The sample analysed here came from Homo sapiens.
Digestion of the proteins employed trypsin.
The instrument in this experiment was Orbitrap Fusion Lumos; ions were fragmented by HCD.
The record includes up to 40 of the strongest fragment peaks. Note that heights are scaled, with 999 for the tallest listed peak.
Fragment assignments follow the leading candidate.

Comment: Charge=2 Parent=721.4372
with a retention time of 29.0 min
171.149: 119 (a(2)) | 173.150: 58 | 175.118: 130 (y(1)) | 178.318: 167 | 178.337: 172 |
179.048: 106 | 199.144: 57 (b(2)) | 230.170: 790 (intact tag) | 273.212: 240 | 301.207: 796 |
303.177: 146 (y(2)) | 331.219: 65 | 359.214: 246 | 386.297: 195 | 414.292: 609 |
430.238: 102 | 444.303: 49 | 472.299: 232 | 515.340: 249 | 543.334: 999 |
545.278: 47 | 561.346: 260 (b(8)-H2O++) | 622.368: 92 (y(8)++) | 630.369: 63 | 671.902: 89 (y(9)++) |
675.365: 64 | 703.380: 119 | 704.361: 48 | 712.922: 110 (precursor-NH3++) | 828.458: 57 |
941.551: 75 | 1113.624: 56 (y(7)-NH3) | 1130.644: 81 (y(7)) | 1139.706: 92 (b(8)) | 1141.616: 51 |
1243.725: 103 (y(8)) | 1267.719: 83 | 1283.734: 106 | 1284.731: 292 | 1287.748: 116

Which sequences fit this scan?
VVINNK[+229.1629]LEQR, 99%

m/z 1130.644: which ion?
For m/z 1130.644, the assignment is y(7): the last 7 residues (NNKLEQR), charge 1+.